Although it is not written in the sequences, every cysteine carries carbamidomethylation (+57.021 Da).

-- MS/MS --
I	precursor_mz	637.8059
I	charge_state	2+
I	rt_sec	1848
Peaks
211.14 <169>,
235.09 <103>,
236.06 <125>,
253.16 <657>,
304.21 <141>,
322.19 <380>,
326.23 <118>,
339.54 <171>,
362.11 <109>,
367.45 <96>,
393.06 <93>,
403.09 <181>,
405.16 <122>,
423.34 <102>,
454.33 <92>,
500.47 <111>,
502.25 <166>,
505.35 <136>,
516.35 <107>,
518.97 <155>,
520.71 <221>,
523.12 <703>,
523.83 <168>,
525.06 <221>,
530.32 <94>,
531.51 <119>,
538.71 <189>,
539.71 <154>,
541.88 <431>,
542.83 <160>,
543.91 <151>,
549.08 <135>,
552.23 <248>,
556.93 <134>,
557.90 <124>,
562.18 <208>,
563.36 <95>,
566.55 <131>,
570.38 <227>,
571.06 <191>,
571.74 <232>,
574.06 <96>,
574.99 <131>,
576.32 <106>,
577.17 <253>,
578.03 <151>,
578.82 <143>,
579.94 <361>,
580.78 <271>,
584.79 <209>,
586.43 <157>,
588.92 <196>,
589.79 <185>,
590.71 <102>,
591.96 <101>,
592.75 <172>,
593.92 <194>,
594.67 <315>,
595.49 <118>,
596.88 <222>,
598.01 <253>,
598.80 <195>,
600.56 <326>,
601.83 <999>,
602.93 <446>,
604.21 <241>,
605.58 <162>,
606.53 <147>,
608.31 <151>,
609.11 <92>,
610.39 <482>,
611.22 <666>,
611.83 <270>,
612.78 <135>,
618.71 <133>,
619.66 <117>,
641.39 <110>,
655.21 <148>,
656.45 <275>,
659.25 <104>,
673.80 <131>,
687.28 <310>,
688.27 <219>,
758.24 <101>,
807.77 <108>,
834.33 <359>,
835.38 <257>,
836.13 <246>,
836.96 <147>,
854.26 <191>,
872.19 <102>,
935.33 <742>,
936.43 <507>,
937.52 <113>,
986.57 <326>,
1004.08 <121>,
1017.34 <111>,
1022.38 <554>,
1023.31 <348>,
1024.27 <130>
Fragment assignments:
m/z 403.09: y5+
m/z 502.25: y6+
m/z 687.28: y8+
m/z 834.33: y9+
m/z 935.33: y10+
m/z 1022.38: y11+
m/z 659.25: b6+
m/z 854.26: b8-H2O+
m/z 936.43: y10+ 13C
m/z 1023.31: y11+ 13C
Best match: DHSTFANVGAGAK, 99%
Theoretical neutral mass: 1273.6051 Da; Intensity explained: 16%; Backbone bonds with an ion: 7 of 12; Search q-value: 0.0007; Source protein: Outer membrane porin F (oprF, Q88L46); Location: 128-140; Species: Pseudomonas putida; Residues whose order the peaks leave open: D1-H2, G9-K13

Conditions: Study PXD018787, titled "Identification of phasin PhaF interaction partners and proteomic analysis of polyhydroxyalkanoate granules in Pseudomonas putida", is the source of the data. Species sampled: Pseudomonas putida KT2440. Sample conditions: strain: KT2440; material: PHA granules; medium: M63 nitrogen-limited minimal medium with 15 mM sodium octanoate; time: 24 hours; extract: glycerol gradient granule isolation. The digest was prepared with trypsin. MS instrument: LTQ Orbitrap Velos | fragmentation: CID. Fragment m/z values are accurate only to about 0.5.